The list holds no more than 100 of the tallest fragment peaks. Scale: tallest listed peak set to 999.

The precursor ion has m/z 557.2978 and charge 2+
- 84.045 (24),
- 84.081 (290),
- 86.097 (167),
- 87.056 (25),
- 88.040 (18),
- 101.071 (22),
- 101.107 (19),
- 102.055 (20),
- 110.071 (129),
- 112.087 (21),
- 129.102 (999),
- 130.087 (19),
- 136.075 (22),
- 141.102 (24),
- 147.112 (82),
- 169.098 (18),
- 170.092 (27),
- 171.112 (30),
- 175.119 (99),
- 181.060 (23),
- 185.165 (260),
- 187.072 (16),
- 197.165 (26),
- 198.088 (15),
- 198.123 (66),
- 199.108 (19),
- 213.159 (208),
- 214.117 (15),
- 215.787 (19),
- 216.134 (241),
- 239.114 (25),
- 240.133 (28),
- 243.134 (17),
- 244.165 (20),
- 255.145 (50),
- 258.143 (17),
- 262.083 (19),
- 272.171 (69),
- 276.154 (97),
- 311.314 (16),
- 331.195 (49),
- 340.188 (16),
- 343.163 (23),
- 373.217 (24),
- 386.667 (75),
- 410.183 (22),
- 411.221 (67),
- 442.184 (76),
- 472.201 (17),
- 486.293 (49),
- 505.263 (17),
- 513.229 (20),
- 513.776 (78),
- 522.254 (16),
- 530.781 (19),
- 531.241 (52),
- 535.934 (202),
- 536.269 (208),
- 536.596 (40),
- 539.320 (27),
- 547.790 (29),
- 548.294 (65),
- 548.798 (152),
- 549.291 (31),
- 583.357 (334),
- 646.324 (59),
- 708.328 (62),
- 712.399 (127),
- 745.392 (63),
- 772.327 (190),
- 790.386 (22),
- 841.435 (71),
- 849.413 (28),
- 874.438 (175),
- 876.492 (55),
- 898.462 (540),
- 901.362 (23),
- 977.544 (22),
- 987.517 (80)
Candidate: SKGEEPITPR
P(correct): 99%
Precursor error: -1.4 ppm; Share of listed intensity explained: 36%; Backbone bonds with an ion: 7 of 9; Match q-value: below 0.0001; Organism: Nasonia vitripennis; Residues whose order the peaks leave open: S1-K2, P6-I7
What each peak is: 175.119 -> y1 | 272.171 -> y2 | 373.217 -> y3 | 583.357 -> y5 | 712.399 -> y6 | 841.435 -> y7 | 898.462 -> y8 | 216.134 -> b2 | 531.241 -> b5 | 505.263 -> y9-NH3++ | 198.123 -> b2-H2O | 199.108 -> b2-NH3 | 255.145 -> b3-H2O | 513.229 -> b5-H2O | 548.294 -> precursor-H2O++ | 340.188 -> internal EPI | 84.045 -> Imm-E-H2O | 84.081 -> Imm-K-NH3 | 86.097 -> Imm-L/I | 101.107 -> Imm-K | 102.055 -> Imm-E | 112.087 -> Imm-R-NH3

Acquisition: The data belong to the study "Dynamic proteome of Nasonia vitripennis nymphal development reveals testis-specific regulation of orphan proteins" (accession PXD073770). The sample derives from Nasonia vitripennis. Cleaved with trypsin. Tandem mass spectra were obtained on Q Exactive HF.